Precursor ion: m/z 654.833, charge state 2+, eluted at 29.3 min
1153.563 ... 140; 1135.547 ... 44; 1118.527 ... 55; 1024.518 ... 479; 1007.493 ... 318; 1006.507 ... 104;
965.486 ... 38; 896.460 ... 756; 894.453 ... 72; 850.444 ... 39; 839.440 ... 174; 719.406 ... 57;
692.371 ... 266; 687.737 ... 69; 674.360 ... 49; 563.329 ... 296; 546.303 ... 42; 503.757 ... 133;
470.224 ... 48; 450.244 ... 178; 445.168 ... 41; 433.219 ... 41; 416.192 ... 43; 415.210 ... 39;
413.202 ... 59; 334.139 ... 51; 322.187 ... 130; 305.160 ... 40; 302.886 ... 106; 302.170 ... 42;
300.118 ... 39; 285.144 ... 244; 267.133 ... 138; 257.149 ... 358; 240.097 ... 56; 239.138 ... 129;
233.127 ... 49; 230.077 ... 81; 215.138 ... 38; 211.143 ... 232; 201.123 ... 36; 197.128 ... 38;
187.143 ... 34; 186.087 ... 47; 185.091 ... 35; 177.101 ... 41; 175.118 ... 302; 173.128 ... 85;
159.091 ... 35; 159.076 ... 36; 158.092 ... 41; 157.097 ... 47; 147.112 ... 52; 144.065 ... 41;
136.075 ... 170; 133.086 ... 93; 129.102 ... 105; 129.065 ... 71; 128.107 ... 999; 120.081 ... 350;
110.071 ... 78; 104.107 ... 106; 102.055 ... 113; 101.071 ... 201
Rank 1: (ac)-LEQGFELQFR
Reliability: highly likely
PTMs: acetylation on the N-terminus
Formula: C60H89N15O18
Intensity explained: 73%
Cleavages seen: 9 of 9
Protein match: Glycogen debranching enzyme (Agl, F8VPN4)
Location: 25-34
Organism: Mus musculus
Residues the ladder does not order: none
What each peak is:
175.118  y1
322.187  y2
450.244  y3
563.329  y4
692.371  y5
839.440  y6
896.460  y7
1024.518  y8
1153.563  y9
285.144  b2
413.202  b3
470.224  b4
158.092  y1-17
305.160  y2-17
433.219  y3-17
546.303  y4-17
674.360  y5-18
1006.507  y8-18
1007.493  y8-17
503.757  y8-18(2+)
1135.547  y9-18
267.133  b2-18
128.107  a1
257.149  a2
186.087  internal QG
334.139  internal GFE
101.071  immonium Q
102.055  immonium E
120.081  immonium F

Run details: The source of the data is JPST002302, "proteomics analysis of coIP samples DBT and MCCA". This sample is of Mus musculus origin. Experimental condition: treatment: anti-MCCA antibody pull-down. Cleavage enzyme: trypsin. MS2 spectra: HCD, acquired on Q Exactive.